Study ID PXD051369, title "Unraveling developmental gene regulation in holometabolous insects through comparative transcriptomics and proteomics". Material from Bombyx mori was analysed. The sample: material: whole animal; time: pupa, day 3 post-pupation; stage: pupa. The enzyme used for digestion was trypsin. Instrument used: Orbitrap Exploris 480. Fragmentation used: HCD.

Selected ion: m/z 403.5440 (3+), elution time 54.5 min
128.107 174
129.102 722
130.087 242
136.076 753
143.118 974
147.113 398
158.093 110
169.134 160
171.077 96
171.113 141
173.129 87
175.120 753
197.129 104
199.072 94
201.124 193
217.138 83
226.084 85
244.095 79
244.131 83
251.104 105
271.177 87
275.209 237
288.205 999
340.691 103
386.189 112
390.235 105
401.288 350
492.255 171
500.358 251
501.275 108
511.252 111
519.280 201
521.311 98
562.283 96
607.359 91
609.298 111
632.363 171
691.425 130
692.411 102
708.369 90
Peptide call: GLQDYIEDKK [very high, 99%]
Modified residues: none
Molecular formula: C53H85N13O19
Calculated monoisotopic mass: 1207.6085 Da
Explained intensity: 45%
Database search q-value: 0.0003
Order not shown by the fragments: G1-L2, Q3-Y5
Assignments:
128.107 174 n/a
129.102 722 y1-H2O
130.087 242 y1-NH3
136.076 753 imm. Y
143.118 974 a2
147.113 398 y1
158.093 110 n/a
169.134 160 n/a
171.077 96 n/a
171.113 141 b2
173.129 87 n/a
175.120 753 n/a
197.129 104 n/a
199.072 94 n/a
201.124 193 n/a
217.138 83 n/a
226.084 85 n/a
244.095 79 n/a
244.131 83 n/a
251.104 105 n/a
271.177 87 a3
275.209 237 y2
288.205 999 n/a
340.691 103 n/a
386.189 112 n/a
390.235 105 y3
401.288 350 n/a
492.255 171 n/a
500.358 251 n/a
501.275 108 n/a
511.252 111 y8-NH3++
519.280 201 y4
521.311 98 n/a
562.283 96 n/a
607.359 91 n/a
609.298 111 n/a
632.363 171 y5
691.425 130 n/a
692.411 102 n/a
708.369 90 n/a
Likely interfering peptide: HKDIDVVIIR [z=3] - 175.12 [y1]; 288.21 [y2]; 401.29 [y3]; 500.36 [y4]; 609.30 [b5]; 708.37 [b6]